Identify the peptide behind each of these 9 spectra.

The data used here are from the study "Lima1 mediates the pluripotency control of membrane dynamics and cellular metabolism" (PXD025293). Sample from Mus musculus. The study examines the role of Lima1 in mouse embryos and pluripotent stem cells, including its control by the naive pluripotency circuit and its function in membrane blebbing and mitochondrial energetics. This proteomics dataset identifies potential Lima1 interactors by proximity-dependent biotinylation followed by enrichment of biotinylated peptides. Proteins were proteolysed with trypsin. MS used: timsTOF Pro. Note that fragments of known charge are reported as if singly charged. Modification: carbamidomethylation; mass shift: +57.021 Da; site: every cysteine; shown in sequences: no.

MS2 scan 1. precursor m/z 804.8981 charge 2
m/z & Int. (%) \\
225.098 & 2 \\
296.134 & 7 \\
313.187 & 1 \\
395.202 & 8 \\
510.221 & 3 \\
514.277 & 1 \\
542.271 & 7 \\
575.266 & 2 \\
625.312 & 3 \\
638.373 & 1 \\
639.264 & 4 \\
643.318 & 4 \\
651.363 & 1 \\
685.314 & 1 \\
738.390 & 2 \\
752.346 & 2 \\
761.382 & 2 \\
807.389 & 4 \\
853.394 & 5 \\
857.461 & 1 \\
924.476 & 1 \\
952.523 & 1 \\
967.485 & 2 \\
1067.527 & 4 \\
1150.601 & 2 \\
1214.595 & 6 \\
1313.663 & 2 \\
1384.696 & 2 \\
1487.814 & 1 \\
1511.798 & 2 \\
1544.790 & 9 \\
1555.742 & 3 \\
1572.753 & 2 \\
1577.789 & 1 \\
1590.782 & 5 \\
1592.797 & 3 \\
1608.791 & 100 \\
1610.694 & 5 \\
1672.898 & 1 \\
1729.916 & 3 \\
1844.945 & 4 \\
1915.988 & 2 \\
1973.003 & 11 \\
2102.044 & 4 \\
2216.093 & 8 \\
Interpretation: SHAVFTITIESM(+15.99)EK (99%)
PTMs: oxidation on M12 | Theoretical neutral mass: 1607.7865 Da | Precursor mass error: -3.0 ppm | Explained intensity: 69% | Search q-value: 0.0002 | Organism: Mus musculus
Peaks accounted for: 225.10 is b2, 296.13 is b3, 395.20 is b4, 510.22 is y4, 514.28 is a5, 542.27 is b5, 575.27 is y5-CH4SO, 625.31 is b6-H2O, 639.26 is y5, 643.32 is b6, 738.39 is b7-H2O, 752.35 is y6, 761.38 is y13++, 853.39 is y7, 952.52 is b9-H2O, 1067.53 is y9, 1150.60 is y10-CH4SO, 1214.60 is y10, 1313.66 is y11, 1384.70 is y12, 1608.79 is p

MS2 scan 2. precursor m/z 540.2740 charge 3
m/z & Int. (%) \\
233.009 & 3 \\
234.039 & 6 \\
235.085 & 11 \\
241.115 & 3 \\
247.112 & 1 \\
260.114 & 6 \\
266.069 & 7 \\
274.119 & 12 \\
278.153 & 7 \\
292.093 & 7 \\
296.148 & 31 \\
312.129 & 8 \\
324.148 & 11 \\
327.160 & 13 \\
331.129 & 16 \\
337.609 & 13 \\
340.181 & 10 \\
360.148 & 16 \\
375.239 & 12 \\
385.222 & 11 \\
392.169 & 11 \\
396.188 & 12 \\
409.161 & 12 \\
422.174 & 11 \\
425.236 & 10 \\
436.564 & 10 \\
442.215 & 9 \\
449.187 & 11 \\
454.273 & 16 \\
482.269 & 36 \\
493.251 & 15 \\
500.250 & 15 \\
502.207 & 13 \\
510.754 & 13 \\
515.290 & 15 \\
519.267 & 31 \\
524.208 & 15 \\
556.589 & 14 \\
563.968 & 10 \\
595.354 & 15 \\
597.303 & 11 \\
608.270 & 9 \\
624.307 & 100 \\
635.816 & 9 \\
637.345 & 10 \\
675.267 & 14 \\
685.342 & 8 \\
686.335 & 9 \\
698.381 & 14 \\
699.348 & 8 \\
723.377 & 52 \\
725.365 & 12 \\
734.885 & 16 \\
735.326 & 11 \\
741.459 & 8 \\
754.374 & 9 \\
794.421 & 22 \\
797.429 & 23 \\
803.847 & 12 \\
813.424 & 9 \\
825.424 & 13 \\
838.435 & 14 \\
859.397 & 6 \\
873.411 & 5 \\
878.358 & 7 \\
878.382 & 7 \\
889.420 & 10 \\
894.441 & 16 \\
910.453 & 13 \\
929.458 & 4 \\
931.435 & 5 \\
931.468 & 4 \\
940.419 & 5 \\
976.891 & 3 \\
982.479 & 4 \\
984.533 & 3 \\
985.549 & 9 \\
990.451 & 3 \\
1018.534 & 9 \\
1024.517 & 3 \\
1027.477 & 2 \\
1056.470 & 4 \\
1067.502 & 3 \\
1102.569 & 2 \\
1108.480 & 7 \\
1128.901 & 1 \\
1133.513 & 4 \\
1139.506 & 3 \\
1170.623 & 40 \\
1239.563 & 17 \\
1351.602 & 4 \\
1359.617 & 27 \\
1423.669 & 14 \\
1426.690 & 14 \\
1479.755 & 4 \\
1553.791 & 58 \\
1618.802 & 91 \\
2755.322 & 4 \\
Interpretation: SSHHWGADVRPELK (90%)
PTMs: none | Theoretical neutral mass: 1617.8012 Da | Precursor mass error: -0.6 ppm | Explained intensity: 16% | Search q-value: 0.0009 | Organism: Mus musculus
Peaks accounted for: 312.13 is b3, 436.56 is y11+++, 449.19 is b4, 741.46 is y6, 878.36 is b8, 984.53 is y9, 1133.51 is b10, 1170.62 is y10, 1359.62 is b12, 1618.80 is p

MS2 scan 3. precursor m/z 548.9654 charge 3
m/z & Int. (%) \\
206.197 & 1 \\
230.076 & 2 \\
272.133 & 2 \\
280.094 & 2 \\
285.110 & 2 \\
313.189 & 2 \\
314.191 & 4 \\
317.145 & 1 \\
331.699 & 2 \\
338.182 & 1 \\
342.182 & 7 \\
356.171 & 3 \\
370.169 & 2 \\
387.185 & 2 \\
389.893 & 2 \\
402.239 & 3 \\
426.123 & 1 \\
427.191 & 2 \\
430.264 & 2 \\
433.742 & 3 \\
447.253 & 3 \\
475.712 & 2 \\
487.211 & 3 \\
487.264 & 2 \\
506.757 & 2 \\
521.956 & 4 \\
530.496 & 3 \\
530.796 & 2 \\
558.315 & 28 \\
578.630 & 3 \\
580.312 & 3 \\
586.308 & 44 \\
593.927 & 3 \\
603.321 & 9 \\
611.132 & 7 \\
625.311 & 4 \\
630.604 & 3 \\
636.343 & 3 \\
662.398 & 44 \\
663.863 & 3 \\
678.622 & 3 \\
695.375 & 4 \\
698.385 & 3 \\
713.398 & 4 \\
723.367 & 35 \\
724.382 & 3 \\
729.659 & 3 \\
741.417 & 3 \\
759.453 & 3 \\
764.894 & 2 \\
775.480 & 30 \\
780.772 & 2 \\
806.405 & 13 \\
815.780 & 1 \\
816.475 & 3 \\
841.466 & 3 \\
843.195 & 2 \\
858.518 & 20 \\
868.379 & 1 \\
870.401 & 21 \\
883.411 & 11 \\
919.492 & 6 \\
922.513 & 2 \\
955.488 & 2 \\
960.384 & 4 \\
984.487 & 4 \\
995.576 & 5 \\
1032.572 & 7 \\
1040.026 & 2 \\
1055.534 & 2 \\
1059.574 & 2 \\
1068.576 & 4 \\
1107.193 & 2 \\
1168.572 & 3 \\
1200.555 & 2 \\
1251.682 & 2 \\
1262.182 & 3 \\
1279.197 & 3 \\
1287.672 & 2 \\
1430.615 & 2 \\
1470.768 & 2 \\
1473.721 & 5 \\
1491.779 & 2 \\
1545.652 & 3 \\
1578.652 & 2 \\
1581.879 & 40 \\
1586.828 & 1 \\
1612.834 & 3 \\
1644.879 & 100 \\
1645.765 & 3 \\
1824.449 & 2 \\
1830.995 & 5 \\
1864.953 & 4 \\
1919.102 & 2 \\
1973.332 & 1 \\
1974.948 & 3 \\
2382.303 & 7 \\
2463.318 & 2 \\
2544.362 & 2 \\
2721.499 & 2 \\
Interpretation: RGQPFHM(+15.99)ILFLNR (99%)
PTMs: oxidation on M7 | Theoretical neutral mass: 1643.8719 Da | Precursor mass error: +1.5 ppm | Explained intensity: 59% | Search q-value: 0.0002 | Organism: Mus musculus
Peaks accounted for: 272.13 is y2-NH3, 314.19 is a3, 331.70 is y5++, 402.24 is y3, 427.19 is b7-NH3++, 558.32 is a5, 586.31 is b5, 662.40 is y5, 695.38 is a6, 723.37 is b6, 775.48 is y6, 806.41 is b7-CH4SO, 858.52 is y7-CH4SO, 870.40 is b7, 919.49 is b8-CH4SO, 922.51 is y7, 995.58 is y8-CH4SO, 1032.57 is b9-CH4SO, 1059.57 is y8, 1470.77 is b12, 1644.88 is p

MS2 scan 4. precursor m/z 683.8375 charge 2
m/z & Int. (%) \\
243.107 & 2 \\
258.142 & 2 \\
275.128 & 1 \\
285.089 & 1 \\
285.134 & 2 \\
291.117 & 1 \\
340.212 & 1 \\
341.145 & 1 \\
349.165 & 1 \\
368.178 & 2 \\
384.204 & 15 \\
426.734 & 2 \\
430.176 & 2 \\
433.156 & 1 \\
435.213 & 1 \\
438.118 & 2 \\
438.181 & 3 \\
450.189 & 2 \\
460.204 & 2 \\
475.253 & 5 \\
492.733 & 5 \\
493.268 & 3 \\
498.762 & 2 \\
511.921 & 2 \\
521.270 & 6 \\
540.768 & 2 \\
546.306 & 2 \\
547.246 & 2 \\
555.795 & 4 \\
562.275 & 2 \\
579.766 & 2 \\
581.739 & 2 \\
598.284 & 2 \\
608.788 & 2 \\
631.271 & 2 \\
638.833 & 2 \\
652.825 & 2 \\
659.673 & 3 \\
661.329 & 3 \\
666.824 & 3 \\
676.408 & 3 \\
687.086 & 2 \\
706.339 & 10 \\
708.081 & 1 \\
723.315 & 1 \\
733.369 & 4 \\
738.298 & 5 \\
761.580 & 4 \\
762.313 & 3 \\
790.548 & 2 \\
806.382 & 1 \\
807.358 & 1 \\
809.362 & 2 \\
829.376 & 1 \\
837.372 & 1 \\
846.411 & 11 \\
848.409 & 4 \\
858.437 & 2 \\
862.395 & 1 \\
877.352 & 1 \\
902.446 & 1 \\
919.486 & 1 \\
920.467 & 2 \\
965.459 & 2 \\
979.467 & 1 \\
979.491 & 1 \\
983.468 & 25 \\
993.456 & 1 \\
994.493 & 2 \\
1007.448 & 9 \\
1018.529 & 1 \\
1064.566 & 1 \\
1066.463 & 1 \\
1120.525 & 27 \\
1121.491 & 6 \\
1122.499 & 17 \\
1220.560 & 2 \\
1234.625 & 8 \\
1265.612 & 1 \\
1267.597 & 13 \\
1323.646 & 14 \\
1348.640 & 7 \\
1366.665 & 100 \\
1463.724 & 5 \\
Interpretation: VFHHNAWDNVK (99%)
PTMs: none | Theoretical neutral mass: 1365.6578 Da | Precursor mass error: +1.9 ppm | Explained intensity: 56% | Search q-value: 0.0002 | Organism: Mus musculus
Peaks accounted for: 384.20 is b3, 460.20 is internal HHNA, 475.25 is y4, 661.33 is y5, 706.34 is b6, 829.38 is y7-NH3, 846.41 is y7, 965.46 is y8-H2O, 983.47 is y8, 1007.45 is b8, 1120.53 is y9, 1121.49 is b9, 1220.56 is b10, 1267.60 is y10, 1366.67 is p

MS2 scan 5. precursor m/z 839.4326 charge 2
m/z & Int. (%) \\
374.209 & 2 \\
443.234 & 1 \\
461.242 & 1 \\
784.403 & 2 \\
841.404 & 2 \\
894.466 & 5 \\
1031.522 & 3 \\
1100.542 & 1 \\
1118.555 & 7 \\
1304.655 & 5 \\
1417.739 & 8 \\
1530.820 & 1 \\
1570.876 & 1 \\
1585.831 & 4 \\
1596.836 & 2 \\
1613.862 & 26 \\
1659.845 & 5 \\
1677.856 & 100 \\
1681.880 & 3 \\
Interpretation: M(+15.99)LLSVSHSDLLQYR (99%)
PTMs: oxidation on M1 | Theoretical neutral mass: 1676.8556 Da | Precursor mass error: -2.9 ppm | Explained intensity: 76% | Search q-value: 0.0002 | Organism: Mus musculus
Peaks accounted for: 374.21 is b3, 443.23 is b4-H2O, 461.24 is b4, 784.40 is b7, 894.47 is y7, 1031.52 is y8, 1100.54 is y9-H2O, 1118.56 is y9, 1304.66 is y11, 1417.74 is y12, 1530.82 is y13, 1677.86 is p

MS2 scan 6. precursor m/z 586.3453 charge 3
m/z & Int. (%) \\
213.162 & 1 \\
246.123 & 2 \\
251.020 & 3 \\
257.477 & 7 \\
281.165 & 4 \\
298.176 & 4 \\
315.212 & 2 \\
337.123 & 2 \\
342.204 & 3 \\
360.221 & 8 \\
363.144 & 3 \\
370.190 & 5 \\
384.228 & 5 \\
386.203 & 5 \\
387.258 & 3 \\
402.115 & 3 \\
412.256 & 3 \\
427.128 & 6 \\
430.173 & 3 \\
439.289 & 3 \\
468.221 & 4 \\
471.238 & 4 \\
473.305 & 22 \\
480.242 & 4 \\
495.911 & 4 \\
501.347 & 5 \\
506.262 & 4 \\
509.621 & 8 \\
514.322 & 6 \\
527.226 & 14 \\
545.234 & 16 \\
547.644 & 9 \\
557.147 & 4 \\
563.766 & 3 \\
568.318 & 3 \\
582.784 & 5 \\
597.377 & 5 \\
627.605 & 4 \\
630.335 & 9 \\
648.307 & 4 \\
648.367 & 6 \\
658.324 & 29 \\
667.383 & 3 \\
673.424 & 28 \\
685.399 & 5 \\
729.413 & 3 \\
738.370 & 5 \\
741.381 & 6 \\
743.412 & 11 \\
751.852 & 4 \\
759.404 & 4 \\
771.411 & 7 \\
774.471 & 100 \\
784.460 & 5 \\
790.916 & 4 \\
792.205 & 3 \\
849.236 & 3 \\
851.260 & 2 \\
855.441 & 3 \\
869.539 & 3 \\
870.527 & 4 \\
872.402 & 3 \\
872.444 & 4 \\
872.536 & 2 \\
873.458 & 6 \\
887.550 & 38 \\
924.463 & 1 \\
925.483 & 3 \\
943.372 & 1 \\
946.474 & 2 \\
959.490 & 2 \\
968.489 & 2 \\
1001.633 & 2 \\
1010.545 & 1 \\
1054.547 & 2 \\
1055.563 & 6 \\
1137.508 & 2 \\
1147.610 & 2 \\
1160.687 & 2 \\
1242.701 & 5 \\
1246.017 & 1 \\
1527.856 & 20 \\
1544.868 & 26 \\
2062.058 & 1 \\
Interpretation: VLPSLSCILTSLIVNK (90%)
PTMs: only the fixed ones | Theoretical neutral mass: 1756.0168 Da | Precursor mass error: -1.6 ppm | Explained intensity: 51% | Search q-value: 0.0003 | Organism: Mus musculus
Peaks accounted for: 213.16 is b2, 298.18 is internal LPS, 360.22 is y3, 473.31 is y4, 545.23 is internal PSLSC, 658.32 is internal PSLSCI, 673.42 is y6, 774.47 is y7, 869.54 is y8-H2O, 870.53 is y8-NH3, 887.55 is y8, 1160.69 is y10, 1527.86 is y14-NH3, 1544.87 is y14

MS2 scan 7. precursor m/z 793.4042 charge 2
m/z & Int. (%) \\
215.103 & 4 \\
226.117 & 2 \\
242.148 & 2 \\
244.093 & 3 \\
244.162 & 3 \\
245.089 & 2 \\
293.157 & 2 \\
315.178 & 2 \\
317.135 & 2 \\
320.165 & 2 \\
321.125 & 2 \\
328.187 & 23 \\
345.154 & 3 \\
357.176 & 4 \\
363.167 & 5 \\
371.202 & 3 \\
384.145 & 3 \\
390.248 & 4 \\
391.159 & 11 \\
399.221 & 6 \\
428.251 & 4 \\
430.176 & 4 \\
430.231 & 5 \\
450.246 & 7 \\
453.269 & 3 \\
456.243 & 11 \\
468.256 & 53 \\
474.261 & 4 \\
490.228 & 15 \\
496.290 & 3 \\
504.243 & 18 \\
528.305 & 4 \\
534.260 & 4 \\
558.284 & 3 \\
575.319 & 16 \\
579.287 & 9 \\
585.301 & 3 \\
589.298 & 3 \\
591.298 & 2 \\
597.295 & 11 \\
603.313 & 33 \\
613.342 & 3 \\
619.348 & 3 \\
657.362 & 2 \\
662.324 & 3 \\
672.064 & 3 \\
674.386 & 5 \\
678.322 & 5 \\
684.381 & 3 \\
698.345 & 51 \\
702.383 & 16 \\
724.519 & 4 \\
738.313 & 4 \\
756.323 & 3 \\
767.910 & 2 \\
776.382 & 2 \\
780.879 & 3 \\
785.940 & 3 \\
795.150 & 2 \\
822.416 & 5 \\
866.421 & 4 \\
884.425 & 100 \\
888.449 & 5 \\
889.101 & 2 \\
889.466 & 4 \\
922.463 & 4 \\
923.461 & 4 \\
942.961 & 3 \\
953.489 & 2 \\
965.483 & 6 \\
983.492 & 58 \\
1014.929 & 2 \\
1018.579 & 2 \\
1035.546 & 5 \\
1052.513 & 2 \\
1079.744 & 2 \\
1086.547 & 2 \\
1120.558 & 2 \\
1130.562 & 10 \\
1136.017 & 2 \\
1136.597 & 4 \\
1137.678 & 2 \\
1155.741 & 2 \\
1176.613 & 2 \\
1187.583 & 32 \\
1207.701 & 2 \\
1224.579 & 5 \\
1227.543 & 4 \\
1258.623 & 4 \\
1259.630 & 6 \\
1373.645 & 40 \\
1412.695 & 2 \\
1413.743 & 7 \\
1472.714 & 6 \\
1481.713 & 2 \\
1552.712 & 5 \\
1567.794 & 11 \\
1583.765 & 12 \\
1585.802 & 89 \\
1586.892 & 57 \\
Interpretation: LVDAGFVWTEPHSK (99%)
PTMs: none | Theoretical neutral mass: 1584.7936 Da | Precursor mass error: +0.1 ppm | Explained intensity: 67% | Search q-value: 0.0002 | Organism: Mus musculus
Peaks accounted for: 215.10 is internal VD, 244.09 is internal DAG, 328.19 is b3, 371.20 is y3, 391.16 is internal DAGF, 399.22 is b4, 428.25 is a5, 450.25 is y4-H2O, 456.24 is b5, 468.26 is y4, 575.32 is a6, 579.29 is y5-H2O, 585.30 is b6-H2O, 597.30 is y5, 603.31 is b6, 674.39 is a7, 678.32 is y12-H2O++, 698.35 is y6, 702.38 is b7, 866.42 is y7-H2O, 884.43 is y7, 965.48 is y8-H2O, 983.49 is y8, 1130.56 is y9, 1187.58 is y10, 1258.62 is y11, 1259.63 is y11 M+1, 1373.65 is y12, 1472.71 is y13, 1585.80 is p

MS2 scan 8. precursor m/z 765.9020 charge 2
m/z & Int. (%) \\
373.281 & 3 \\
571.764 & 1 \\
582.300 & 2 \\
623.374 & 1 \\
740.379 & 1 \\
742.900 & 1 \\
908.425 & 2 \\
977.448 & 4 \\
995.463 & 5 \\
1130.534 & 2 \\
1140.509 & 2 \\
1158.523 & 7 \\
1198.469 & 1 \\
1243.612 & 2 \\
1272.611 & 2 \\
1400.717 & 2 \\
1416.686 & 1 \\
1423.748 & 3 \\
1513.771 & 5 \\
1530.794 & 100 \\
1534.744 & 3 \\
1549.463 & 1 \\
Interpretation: RYVYYYSYLLK (90%)
PTMs: none | Theoretical neutral mass: 1529.7919 Da | Precursor mass error: -1.6 ppm | Explained intensity: 84% | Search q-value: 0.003 | Organism: Mus musculus
Peaks accounted for: 373.28 is y3, 582.30 is b4, 623.37 is y5, 908.43 is b6, 977.45 is b7-H2O, 995.46 is b7, 1130.53 is a8, 1140.51 is b8-H2O, 1158.52 is b8, 1530.79 is p

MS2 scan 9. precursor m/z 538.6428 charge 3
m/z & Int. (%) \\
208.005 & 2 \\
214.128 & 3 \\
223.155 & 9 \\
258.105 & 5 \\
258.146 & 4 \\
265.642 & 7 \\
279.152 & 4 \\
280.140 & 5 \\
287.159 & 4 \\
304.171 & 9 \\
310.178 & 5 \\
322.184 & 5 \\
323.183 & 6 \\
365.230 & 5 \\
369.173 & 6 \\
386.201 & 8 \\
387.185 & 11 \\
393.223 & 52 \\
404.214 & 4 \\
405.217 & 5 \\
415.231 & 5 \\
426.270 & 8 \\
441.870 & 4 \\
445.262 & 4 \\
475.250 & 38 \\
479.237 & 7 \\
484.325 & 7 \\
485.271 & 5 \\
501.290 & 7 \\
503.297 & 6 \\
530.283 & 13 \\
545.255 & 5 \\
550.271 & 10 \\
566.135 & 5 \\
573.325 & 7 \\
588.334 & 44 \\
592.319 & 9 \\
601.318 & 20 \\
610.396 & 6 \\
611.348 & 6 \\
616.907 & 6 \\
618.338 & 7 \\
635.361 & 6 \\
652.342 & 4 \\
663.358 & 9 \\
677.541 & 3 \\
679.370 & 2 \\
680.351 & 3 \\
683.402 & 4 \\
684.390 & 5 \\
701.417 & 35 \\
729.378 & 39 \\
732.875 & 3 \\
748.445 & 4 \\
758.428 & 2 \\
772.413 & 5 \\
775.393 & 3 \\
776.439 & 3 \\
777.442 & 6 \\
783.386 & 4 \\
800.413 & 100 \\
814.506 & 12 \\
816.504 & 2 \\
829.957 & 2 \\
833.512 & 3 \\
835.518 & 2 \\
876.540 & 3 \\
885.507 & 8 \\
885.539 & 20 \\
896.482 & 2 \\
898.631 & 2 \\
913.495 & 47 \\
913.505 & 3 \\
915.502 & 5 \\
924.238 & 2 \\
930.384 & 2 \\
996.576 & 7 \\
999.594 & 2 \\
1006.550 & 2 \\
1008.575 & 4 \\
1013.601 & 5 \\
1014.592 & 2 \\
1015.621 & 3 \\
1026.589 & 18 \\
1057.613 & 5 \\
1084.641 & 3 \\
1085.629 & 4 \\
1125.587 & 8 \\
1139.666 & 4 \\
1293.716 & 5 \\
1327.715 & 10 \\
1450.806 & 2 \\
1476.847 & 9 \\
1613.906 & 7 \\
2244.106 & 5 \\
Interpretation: HIAAHAQAILIAQEK (99%)
PTMs: none | Theoretical neutral mass: 1612.9049 Da | Precursor mass error: +1.0 ppm | Explained intensity: 65% | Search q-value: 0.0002 | Organism: Mus musculus
Peaks accounted for: 223.16 is a2, 258.11 is internal QE, 258.15 is y2-H2O, 265.64 is b5++, 280.14 is internal AAH, 304.17 is b3-H2O, 322.18 is b3, 365.23 is a4, 386.20 is y3-H2O, 387.19 is y3-NH3, 393.22 is b4, 404.21 is y3, 426.27 is internal QAIL, 475.25 is y4, 530.28 is b5, 573.33 is a6, 588.33 is y5, 601.32 is b6, 611.35 is y11++, 683.40 is y6-H2O, 684.39 is y6-NH3, 701.42 is y6, 729.38 is b7, 783.39 is b8-NH3, 800.41 is b8, 814.51 is y7, 885.51 is a9, 885.54 is y8, 896.48 is b9-NH3, 913.51 is b9, 996.58 is y9-NH3, 1008.58 is b10-H2O, 1013.60 is y9, 1026.59 is b10, 1084.64 is y10, 1139.67 is b11, 1476.85 is y14, 1613.91 is p